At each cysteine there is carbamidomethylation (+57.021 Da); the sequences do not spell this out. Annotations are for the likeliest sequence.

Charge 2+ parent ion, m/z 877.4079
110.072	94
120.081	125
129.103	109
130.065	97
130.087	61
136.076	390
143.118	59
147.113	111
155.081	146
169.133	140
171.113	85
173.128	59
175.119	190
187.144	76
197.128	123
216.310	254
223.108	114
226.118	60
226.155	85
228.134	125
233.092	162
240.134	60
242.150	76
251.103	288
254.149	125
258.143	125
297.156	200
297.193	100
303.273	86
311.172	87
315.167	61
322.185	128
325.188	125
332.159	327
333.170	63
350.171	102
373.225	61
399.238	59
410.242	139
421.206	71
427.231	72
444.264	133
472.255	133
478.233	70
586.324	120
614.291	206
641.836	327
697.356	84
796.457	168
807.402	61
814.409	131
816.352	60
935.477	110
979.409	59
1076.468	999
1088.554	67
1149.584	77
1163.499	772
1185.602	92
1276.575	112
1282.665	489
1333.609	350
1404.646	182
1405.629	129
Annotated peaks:
mz,ion
120.081,immonium F
136.076,immonium Y
143.118,VA-CO internal
171.113,VA internal
175.119,y1+
223.108,a2+
228.134,VAG internal
233.092,b2-H2O+
240.134,SVA-H2O internal
242.150,AGL internal
251.103,b2+
258.143,SVA internal
315.167,SVAG internal
322.185,y2+
332.159,b3-H2O+
350.171,b3+
421.206,b4+
478.233,b5+
614.291,y4+
816.352,y6+
979.409,y7+
1076.468,y8+
1163.499,y9+
1276.575,y10+
1333.609,y11+
1404.646,y12+
Top hit: YSVAGLSPYSDYEFR, 99%
Formula: C81H112N18O26; Monoisotopic mass: 1752.7995 Da; Matched intensity: 53%; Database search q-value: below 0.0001; Protein match: Receptor-type tyrosine-protein phosphatase delta (PTPRD, P23468); Location: 378-392; Taxon: Homo sapiens; Neutral mass: 1752.801 Da; Order not fixed by the main ion series: Y1-S2, S10-D11, Y12-E13

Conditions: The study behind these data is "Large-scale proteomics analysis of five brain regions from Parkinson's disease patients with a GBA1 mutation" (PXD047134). The biological source of the sample is Homo sapiens. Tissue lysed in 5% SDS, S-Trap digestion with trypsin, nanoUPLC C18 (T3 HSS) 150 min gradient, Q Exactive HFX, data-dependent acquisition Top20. Sample conditions: material: brain tissue; clinical group: control. The digest was prepared with trypsin. The technique used to fragment the peptides was HCD.